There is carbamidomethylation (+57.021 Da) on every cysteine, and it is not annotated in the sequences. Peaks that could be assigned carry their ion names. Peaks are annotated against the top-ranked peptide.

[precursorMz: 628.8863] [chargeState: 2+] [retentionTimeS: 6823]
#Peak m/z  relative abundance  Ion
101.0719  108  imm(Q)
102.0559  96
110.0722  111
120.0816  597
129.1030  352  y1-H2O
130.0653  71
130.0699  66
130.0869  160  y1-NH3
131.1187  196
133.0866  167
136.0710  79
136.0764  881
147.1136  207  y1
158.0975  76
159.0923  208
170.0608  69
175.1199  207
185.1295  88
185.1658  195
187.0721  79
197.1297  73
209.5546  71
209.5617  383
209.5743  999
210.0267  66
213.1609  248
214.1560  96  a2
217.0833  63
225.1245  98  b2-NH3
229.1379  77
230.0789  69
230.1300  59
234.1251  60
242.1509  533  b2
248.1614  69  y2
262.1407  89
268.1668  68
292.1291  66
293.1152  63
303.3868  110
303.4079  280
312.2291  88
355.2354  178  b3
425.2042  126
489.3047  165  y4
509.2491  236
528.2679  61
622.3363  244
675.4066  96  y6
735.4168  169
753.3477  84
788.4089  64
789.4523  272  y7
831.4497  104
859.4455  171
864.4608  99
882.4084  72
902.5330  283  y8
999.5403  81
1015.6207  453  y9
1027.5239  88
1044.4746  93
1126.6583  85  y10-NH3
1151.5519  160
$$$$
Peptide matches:
1. IQLLNSVLQTK (firm)
Modifications: none | Chemical formula: C56H101N15O17 | Precursor mass error: +6.4 ppm | Cleavages seen: 7 of 10 | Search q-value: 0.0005 | Protein: RE21703p (Dmel\CG40198, Q8SWU8) | Protein's organism: Drosophila melanogaster | Neutral mass: 1255.758 Da | Residues whose order the peaks leave open: I1-Q2, S6-V7, L8-Q9
Likely also present: VLVLADEVYQDNVYDK (3+), giving 213.1609 b2; 262.1407 y2; 312.2291 b3; 425.2042 y3; 753.3477 y6; 1044.4746 y8

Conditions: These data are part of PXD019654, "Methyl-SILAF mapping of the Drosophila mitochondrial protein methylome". Sample source (organism): Drosophila melanogaster. Digestion enzyme: trypsin. MS2 fragmentation method: HCD.